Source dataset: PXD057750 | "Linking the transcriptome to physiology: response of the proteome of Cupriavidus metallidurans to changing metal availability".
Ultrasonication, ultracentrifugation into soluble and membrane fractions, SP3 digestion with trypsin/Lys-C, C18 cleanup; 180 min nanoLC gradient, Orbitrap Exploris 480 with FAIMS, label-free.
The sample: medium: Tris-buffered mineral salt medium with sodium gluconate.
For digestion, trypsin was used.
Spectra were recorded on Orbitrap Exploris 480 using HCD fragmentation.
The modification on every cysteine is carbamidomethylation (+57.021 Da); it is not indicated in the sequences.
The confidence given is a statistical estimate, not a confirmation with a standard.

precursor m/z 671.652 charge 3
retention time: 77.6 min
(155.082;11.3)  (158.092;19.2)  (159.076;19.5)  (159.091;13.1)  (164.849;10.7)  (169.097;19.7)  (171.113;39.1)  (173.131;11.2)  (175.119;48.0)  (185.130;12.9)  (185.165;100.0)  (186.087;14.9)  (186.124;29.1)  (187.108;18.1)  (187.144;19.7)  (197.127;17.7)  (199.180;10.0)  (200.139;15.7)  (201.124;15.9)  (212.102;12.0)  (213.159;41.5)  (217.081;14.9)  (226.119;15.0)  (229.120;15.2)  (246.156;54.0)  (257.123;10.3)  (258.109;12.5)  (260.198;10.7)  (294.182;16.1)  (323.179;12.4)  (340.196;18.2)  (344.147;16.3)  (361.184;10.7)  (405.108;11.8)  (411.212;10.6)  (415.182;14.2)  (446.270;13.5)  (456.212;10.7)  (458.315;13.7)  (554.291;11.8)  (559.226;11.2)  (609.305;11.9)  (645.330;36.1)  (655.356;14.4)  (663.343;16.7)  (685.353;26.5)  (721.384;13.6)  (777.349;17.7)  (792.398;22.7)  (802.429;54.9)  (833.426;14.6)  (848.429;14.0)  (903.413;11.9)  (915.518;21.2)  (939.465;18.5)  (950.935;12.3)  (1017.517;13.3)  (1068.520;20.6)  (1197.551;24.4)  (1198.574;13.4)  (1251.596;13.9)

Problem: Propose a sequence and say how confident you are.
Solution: IVEDCAKEEFFGNIDAR
Match probability: 99%

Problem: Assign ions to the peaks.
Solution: y_1-NH3 = 158.092, y_1 = 175.119, a_2 = 185.165, b_2 = 213.159, y_4-NH3^2 = 229.120, y_2 = 246.156, internal VED = 344.147, y_3 = 361.184, internal EDC = 405.108, y_6 = 645.330, y_7 = 792.398, y_8 = 939.465, y_10 = 1197.551

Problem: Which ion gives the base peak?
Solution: The identity of the m/z 185.165 peak is a_2: the first 2 residues (IV), charge 1+, minus CO.

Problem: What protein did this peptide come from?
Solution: Glutamate and aspartate transporter subunit ATP-binding component of ABC superfamily (gltL, Q1LRD8), residues 214 to 230.

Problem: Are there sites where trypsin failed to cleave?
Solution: Yes: after K7 (1 in all).

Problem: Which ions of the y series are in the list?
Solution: y1, y2, y3, y6, y7, y8 and y10.